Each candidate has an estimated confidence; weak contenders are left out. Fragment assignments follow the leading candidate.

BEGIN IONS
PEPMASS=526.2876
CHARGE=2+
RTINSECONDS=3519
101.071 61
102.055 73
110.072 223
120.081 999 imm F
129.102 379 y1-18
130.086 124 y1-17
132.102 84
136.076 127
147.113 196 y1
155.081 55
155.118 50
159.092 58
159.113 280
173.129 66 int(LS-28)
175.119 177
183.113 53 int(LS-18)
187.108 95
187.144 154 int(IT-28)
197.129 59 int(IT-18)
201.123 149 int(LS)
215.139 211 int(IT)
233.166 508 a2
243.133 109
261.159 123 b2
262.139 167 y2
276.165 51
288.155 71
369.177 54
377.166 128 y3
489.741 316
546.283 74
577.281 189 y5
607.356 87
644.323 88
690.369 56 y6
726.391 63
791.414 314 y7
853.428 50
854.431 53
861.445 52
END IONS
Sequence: FITLSLDDK, near certain, 99%
Chemical formula: C48H78N10O16; Precursor mass error: +0.9 ppm; Share of listed intensity explained: 62%; Bonds covered: 6 of 8; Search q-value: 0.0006; Source protein: Translation initiation factor eIF2B subunit alpha (eIF2Balpha, Q9VAD4); Residues: 83-91; Species: Drosophila melanogaster; Measured neutral mass: 1050.561 Da

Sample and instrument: This sample is of Drosophila melanogaster origin. Digest: trypsin. Fragmentation by HCD; spectra measured on Q Exactive.